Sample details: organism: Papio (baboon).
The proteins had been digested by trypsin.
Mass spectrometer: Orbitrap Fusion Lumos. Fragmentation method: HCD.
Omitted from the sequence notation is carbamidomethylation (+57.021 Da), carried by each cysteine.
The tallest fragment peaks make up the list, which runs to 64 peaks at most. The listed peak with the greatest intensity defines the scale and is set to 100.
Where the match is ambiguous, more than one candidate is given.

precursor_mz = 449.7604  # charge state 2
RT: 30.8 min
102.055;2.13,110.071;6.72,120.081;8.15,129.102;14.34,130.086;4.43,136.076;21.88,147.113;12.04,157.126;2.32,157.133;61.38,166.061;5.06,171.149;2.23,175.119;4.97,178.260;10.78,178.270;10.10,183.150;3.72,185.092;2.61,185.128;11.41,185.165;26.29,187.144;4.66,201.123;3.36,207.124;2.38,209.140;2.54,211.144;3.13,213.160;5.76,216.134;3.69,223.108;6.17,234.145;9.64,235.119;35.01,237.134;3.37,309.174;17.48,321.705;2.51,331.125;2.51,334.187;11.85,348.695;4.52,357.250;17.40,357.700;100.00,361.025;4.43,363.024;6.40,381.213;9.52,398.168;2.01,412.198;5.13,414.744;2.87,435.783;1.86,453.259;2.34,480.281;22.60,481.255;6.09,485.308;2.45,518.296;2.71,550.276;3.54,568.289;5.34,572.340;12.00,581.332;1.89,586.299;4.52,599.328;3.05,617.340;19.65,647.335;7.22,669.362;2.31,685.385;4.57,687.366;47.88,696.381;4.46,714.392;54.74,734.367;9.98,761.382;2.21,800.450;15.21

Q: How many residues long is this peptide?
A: Number of residues: 8.

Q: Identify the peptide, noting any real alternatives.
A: ALPHVFSK (0.99)

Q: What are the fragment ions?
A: 147.113 [y1], 234.145 [y2], 381.213 [y3], 480.281 [y4], 617.340 [y5], 309.174 [y5^2+], 714.392 [y6], 357.700 [y6^2+], 185.128 [b2], 129.102 [y1-18], 130.086 [y1-17], 216.134 [y2-18], 599.328 [y5-18], 696.381 [y6-18], 348.695 [y6-18^2+], 157.133 [a2], 183.150 [int LP-28], 207.124 [int PH-28], 209.140 [int HV-28], 211.144 [int LP], 235.119 [int PH], 237.134 [int HV], 334.187 [int PHV], 481.255 [int PHVF], 568.289 [int PHVFS], 110.071 [Imm-H], 120.081 [Imm-F]
Likely also present: VLDSGAPIK (2+, m/z 450.26): 213.160 [b2], 357.250 [y3], 485.308 [y5], 572.340 [y6], 687.366 [y7], 800.450 [y8]